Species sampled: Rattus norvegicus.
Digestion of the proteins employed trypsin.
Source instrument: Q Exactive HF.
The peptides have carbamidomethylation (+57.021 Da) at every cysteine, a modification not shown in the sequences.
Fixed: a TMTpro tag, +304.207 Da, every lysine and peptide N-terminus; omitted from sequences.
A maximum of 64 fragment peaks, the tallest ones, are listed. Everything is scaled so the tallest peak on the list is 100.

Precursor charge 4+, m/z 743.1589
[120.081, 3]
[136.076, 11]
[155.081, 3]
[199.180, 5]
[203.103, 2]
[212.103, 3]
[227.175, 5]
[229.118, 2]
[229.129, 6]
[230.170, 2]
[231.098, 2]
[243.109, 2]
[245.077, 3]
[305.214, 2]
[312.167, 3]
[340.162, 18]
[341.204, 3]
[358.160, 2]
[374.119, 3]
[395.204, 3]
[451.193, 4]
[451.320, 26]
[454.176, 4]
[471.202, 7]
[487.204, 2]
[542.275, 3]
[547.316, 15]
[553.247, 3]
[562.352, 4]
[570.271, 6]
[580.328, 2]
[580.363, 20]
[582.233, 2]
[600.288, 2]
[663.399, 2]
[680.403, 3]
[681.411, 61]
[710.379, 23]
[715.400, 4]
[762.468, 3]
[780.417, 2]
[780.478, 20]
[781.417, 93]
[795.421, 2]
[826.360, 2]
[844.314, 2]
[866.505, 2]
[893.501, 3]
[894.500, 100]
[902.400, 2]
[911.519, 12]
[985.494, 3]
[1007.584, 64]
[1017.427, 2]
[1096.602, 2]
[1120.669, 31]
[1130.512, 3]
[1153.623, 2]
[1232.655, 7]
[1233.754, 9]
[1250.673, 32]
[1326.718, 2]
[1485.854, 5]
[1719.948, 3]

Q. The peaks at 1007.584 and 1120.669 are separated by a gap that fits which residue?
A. The interval measures 113.085 and matches leucine or isoleucine (L/I), residue mass 113.084.

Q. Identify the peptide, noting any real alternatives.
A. {"NQYALLLIIDEEPGGQMVTEK": "99%"}

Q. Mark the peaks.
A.
m/z 451.32: y1
m/z 580.36: y2
m/z 681.41: y3
m/z 780.48: y4
m/z 911.52: y5
m/z 1096.60: y7
m/z 1153.62: y8
m/z 1250.67: y9
m/z 547.32: b2
m/z 710.38: b3
m/z 781.42: b4
m/z 894.50: b5
m/z 1007.58: b6
m/z 1120.67: b7
m/z 1233.75: b8
m/z 1719.95: b12
m/z 562.35: y2-H2O
m/z 663.40: y3-H2O
m/z 762.47: y4-H2O
m/z 893.50: y5-H2O
m/z 1232.66: y9-H2O
m/z 866.51: a5
m/z 155.08: internal PG
m/z 199.18: internal LL-CO
m/z 203.10: internal TE-CO
m/z 212.10: internal PGG
m/z 227.18: internal LL
m/z 229.12: internal ID
m/z 231.10: internal TE
m/z 243.11: internal GGQ
m/z 245.08: internal DE
m/z 340.16: internal PGGQ
m/z 358.16: internal IDE
m/z 374.12: internal DEE
m/z 471.20: internal PGGQM
m/z 487.20: internal IDEE
m/z 570.27: internal PGGQMV
m/z 136.08: imm. Y
m/z 305.21: tag ion

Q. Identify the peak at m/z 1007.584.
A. Ion: b6. m/z: 1007.584. Corresponds to the first 6 residues (NQYALL), charge 1+.